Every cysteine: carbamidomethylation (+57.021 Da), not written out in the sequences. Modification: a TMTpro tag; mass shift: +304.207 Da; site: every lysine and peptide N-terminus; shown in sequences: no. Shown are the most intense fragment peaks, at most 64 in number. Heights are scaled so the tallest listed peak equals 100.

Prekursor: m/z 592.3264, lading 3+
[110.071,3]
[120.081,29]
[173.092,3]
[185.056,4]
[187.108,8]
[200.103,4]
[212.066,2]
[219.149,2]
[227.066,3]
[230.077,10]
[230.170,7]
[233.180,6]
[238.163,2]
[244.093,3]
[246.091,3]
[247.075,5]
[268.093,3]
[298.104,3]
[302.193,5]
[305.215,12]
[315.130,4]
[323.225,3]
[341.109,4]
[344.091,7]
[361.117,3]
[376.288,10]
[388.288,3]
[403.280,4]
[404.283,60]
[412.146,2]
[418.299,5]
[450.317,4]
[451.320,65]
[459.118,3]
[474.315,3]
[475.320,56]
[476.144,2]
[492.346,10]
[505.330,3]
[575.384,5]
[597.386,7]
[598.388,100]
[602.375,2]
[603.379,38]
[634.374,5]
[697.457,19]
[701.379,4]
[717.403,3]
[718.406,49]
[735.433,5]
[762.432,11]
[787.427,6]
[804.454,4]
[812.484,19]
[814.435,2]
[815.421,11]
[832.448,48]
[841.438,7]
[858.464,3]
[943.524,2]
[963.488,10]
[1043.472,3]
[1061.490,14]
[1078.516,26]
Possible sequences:
1. VAQDNMDVFK | confident, 99%
Modified residues: only the fixed ones
Molecular formula: C66[13C]14H129N15[15N]4O23S
Calculated monoisotopic mass: 1773.9581 Da
Matched intensity: 80%
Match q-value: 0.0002
Protein: Catenin alpha-2 (Ctnna2, A0ABK0LFY4)
Residues: 490-499
Taxon: Rattus norvegicus
Measured neutral mass: 1773.957 Da
Residues whose order the peaks leave open: none
Matched peaks: y1 at 451.320, y2 at 598.388, y3 at 697.457, y4 at 812.484, y5 at 943.524, b1 at 404.283, b2 at 475.320, b3 at 603.379, b4 at 718.406, b5 at 832.448, b6 at 963.488, b7 at 1078.516, b4-NH3 at 701.379, b5-H2O at 814.435, b5-NH3 at 815.421, b7-NH3 at 1061.490, a1 at 376.288, a3 at 575.384, a5 at 804.454, internal-AQ at 200.103, internal-DN at 230.077, internal-QD at 244.093, internal-NM at 246.091, internal-MD at 247.075, internal-AQD at 315.130, internal-DNM at 361.117, internal-DNMD at 476.144, F immonium at 120.081, tag ion at 305.215

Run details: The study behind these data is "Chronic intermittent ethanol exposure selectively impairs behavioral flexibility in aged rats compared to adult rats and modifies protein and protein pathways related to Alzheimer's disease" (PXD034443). Taxon: Rattus norvegicus. Conditions of this sample: material: hippocampus; time: aged (70 weeks old at start); tmt mix: ethanol gavage and water gavage rats; fraction: 1. Proteins were subjected to digestion with trypsin. For these measurements the instrument was Q Exactive HF.